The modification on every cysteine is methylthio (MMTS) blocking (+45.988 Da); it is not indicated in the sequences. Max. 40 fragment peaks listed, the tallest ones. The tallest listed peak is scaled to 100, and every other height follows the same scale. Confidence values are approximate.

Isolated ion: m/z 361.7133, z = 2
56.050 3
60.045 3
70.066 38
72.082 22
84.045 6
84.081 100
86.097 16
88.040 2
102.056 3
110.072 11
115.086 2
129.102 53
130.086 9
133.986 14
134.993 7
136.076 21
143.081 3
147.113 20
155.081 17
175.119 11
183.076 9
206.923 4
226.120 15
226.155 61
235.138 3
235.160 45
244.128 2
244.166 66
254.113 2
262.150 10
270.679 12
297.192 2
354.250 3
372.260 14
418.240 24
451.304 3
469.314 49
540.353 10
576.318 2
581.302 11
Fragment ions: 70.066 -> imm. P; 84.045 -> a1; 84.081 -> imm. K-NH3; 115.086 -> int. AA-CO; 129.102 -> y1-H2O; 130.086 -> y1-NH3; 143.081 -> int. AA; 147.113 -> y1; 155.081 -> a2; 183.076 -> b2; 226.120 -> a3; 226.155 -> y2-H2O; 235.160 -> y4++; 244.166 -> y2; 254.113 -> b3; 270.679 -> y5++; 297.192 -> int. APK; 354.250 -> y3-H2O; 372.260 -> y3; 451.304 -> y4-H2O; 469.314 -> y4; 540.353 -> y5; 576.318 -> b6
Leading candidate: [-17.0265]-QAAPKPK
Est. probability: 0.99
Precursor mass error: -0.3 ppm
Bonds covered: 5 of 6
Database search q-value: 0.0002
Taxon: Saccharomyces cerevisiae
Precursor neutral mass: 721.412 Da

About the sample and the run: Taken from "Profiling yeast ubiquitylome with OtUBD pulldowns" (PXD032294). The sample was obtained from Saccharomyces cerevisiae. Sample conditions: material: whole cell lysate, affinity pulldown eluate; medium: YPD; time: mid-exponential phase. Proteins were subjected to digestion with trypsin. What were the spectra measured on? Q Exactive.